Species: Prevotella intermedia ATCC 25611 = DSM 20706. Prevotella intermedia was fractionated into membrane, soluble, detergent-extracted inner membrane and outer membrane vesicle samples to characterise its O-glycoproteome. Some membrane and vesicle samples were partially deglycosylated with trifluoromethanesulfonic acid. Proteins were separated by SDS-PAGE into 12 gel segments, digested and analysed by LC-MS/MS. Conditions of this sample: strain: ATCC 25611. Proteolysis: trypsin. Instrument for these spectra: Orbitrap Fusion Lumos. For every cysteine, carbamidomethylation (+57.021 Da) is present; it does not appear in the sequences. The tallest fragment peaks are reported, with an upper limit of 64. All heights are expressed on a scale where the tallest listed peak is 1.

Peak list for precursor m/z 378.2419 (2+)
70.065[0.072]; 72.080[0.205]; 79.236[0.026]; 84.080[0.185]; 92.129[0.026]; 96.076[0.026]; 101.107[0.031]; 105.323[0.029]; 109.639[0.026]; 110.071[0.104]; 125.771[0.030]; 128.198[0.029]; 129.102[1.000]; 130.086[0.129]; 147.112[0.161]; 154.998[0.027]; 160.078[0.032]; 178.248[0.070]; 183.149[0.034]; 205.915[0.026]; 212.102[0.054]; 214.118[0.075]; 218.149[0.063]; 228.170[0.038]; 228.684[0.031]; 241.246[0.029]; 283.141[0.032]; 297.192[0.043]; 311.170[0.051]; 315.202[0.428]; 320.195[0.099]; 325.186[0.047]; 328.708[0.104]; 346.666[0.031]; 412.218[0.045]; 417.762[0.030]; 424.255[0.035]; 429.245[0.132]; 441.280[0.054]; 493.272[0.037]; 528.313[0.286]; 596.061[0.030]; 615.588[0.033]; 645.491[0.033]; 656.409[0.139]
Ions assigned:
- y1, 147.112
- y2, 218.149
- y3, 315.202
- y4, 429.245
- y5, 528.313
- y6, 656.409
- y6++, 328.708
- b2, 228.170
- b4, 441.280
- y1-H2O, 129.102
- y1-NH3, 130.086
- y3-H2O, 297.192
- y4-NH3, 412.218
- y6-NH3++, 320.195
- b4-NH3, 424.255
- int(NP), 212.102
- int(VN), 214.118
- int(NPA), 283.141
- int(VNP), 311.170
- imm P, 70.065
- imm V, 72.080
- imm K-NH3, 84.080
- imm K, 101.107
Best candidate: VKVNPAK
Chance of being right: 0.99
Modified residues: none | Molecular formula: C34H62N10O9 | Theoretical neutral mass: 754.4701 Da | Precursor mass error: -1.2 ppm | Share of listed intensity explained: 82% | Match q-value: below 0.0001 | Neutral mass: 754.469 Da